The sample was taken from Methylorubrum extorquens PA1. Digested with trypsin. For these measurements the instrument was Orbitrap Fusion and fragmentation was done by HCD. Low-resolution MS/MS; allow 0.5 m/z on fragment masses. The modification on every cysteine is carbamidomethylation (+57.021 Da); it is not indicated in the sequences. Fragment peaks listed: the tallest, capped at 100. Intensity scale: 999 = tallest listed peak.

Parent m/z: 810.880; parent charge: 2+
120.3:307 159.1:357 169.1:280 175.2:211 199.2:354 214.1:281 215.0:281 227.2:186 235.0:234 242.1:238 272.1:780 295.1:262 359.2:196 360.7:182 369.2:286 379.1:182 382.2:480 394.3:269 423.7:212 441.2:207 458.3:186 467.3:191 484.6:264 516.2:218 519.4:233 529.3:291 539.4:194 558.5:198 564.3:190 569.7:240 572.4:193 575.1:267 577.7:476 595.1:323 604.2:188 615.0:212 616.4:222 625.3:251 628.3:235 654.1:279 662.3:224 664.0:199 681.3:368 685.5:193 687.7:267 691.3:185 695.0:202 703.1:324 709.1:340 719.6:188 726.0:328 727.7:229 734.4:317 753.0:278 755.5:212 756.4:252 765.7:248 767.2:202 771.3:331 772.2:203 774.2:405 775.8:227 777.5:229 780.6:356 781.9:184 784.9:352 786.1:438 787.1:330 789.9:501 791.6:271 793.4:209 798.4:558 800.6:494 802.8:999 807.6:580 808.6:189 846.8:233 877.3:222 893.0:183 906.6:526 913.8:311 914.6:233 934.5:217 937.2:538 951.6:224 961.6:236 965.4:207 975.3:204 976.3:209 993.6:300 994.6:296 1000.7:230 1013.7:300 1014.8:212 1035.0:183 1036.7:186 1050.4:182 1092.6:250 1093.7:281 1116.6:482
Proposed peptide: SFFM[+15.9949]VGSDYIWPR
Conf.: secure, 99%
Lower-ranked matches: -
Modifications: oxidation on M4 | Theoretical neutral mass: 1619.7443 Da | Explained intensity: 15% | Bonds covered: 9 of 12 | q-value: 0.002 | Precursor neutral mass: 1619.745 Da | Stretches of unproven order: S1-F2, G6-D8
Interpreted peaks: 175.2 = y1, 272.1 = y2, 458.3 = y3, 734.4 = y5, 993.6 = y8, 1092.6 = y9, 235.0 = b2, 382.2 = b3, 529.3 = b4, 628.3 = b5, 1050.4 = b9, 441.2 = y3-NH3, 120.3 = immonium F, 159.1 = immonium W